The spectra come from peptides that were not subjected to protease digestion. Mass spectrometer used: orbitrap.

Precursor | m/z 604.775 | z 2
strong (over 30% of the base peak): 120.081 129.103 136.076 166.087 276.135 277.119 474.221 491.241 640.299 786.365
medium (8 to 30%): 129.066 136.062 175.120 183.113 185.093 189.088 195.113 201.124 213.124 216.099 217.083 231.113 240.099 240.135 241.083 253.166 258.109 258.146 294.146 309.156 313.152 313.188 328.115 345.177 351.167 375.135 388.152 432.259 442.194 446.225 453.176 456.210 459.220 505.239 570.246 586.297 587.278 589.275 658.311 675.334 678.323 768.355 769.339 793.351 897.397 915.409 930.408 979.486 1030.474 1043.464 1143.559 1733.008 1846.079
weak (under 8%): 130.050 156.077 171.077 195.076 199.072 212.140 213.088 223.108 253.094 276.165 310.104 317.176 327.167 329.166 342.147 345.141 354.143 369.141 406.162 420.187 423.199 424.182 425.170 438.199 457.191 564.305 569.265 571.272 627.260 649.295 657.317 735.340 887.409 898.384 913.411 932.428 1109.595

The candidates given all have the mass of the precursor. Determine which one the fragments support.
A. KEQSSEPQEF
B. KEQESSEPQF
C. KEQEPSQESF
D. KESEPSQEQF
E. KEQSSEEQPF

D, namely KESEPSQEQF.

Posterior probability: 0.99
Fragment ions: 166.09: y1, 294.15: y2, 735.34: y6, 258.15: b2, 345.18: b3, 474.22: b4, 571.27: b5, 658.31: b6, 786.37: b7, 915.41: b8, 1043.46: b9, 276.14: y2-H2O, 277.12: y2-NH3, 406.16: y3-NH3, 240.14: b2-H2O, 327.17: b3-H2O, 456.21: b4-H2O, 457.19: b4-NH3, 640.30: b6-H2O, 768.36: b7-H2O, 769.34: b7-NH3, 897.40: b8-H2O, 898.38: b8-NH3, 446.23: a4, 887.41: a8, 313.15: int. PSQ, 345.14: int. SQE, 442.19: int. EPSQ, 120.08: imm. F